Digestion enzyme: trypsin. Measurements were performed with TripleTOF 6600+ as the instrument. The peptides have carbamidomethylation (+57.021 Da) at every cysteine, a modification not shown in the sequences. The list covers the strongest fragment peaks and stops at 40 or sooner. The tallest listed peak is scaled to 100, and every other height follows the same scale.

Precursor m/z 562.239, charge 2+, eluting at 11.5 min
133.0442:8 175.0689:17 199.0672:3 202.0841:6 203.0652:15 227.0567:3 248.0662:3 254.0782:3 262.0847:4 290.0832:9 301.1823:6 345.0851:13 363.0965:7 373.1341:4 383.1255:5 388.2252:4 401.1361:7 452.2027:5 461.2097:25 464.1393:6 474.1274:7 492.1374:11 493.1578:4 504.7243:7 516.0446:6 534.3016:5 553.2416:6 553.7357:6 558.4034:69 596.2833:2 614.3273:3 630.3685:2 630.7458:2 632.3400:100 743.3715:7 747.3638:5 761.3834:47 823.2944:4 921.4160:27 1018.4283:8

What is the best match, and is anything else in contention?
DSCEPFSGPK (confidence 99%)

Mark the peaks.
301.1823 [y3] | 388.2252 [y4] | 632.3400 [y6] | 761.3834 [y7] | 921.4160 [y8] | 461.2097 [y8^2+] | 504.7243 [y9^2+] | 203.0652 [b2] | 363.0965 [b3] | 492.1374 [b4] | 823.2944 [b7] | 614.3273 [y6-H2O] | 743.3715 [y7-H2O] | 452.2027 [y8-H2O^2+] | 345.0851 [b3-H2O] | 474.1274 [b4-H2O] | 175.0689 [a2] | 553.2416 [precursor-H2O^2+] | 553.7357 [precursor-NH3^2+] | 133.0442 [immonium C(cam)]

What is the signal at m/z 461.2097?
You are looking at y8^2+ at m/z 461.2097, which corresponds to the last 8 residues (CEPFSGPK), charge 2+.

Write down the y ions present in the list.
y3, y4, y6, y7, y8 and y9.

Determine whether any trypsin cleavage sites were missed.
No, none.